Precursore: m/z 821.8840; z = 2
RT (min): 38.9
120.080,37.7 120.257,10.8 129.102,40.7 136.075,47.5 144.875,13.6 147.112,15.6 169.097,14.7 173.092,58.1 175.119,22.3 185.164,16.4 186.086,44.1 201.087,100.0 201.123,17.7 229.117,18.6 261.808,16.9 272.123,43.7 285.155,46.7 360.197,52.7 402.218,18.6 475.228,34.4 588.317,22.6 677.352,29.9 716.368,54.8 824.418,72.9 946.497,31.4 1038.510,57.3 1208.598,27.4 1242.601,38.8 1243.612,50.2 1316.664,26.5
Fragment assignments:
immonium F	120.080
y1-18	129.102
y1	147.112
a2	173.092
b2	201.087
y2-17	201.123
b3	272.123
y7	677.352
y8	824.418
y10	1038.510
y12	1242.601
y12 isotope	1243.612
Peptide: AEAEGFDVFTSAEAAK, fairly high
Mods: none
Elemental formula: C72H107N17O27
Mass error: +0.7 ppm
Explained intensity: 52%
Cleavages seen: 7 of 15
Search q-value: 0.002
Protein: Ketol-acid reductoisomerase (NADP(+)) (ilvC, E6MDN0)
Residues: 61-76
Species: Pseudoramibacter alactolyticus
Observed mass: 1641.753 Da

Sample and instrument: Species in the dataset: Anaerostipes caccae and Pseudoramibacter alactolyticus. Proteomics of the chain-elongating bacteria Pseudoramibacter alactolyticus and Anaerostipes caccae grown on lactate with added acetate. For P. alactolyticus, the effect of leaving out acetate on the soluble proteome was also tested by comparing cultures grown on lactate with and without acetate. Conditions of this sample: material: cells; time: mid-exponential phase. The proteins underwent trypsin digestion. The mass spectrometer used was Q Exactive, with HCD as the fragmentation method.